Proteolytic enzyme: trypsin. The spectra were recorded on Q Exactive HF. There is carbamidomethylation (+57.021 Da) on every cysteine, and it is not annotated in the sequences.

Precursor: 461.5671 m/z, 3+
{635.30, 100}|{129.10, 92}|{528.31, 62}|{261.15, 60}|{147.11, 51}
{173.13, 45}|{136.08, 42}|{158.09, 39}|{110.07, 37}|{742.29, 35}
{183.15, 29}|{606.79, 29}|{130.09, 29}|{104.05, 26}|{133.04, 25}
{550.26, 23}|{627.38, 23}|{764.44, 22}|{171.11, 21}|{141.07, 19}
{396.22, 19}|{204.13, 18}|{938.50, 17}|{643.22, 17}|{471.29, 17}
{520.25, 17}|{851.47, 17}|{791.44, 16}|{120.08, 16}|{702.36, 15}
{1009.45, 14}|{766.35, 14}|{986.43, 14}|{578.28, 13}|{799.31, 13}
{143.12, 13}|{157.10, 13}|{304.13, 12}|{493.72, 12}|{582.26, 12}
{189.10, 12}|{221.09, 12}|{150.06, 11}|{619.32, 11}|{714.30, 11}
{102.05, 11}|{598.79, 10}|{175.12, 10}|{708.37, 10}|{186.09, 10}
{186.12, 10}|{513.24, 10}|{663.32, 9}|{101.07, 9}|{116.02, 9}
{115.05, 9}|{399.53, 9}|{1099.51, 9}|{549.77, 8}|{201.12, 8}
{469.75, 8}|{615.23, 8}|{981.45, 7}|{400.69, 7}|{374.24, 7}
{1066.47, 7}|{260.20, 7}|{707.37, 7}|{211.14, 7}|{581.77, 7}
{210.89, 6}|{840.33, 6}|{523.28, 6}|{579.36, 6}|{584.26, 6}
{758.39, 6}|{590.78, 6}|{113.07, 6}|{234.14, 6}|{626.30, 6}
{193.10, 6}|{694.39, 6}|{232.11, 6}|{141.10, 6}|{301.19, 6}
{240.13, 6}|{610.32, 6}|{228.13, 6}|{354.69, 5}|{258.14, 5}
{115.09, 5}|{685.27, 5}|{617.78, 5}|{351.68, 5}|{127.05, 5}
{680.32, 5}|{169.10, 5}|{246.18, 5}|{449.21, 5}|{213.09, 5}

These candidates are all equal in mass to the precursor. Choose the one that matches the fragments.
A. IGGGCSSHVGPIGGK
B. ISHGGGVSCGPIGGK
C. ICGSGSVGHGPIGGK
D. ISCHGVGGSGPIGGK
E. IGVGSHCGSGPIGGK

A
Compare the matched b and y ions: 18 for A, 9 for B, 8 for C, 9 for D and 10 for E.

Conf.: very high
Matched peaks: 635.30 y14^2 | 129.10 y1-18 | 528.31 y6 | 261.15 y3 | 147.11 y1 | 110.07 immonium H | 606.79 y13^2 | 130.09 y1-17 | 133.04 immonium C(cam) | 627.38 y7 | 764.44 y8 | 171.11 b2 | 204.13 y2 | 938.50 y10 | 471.29 y5 | 851.47 y9 | 1009.45 b11 | 578.28 y12^2 | 143.12 a2 | 186.12 y2-18 | 549.77 y11^2 | 469.75 y10^2 | 981.45 a11 | 374.24 y4 | 626.30 y14-18^2 | 228.13 b3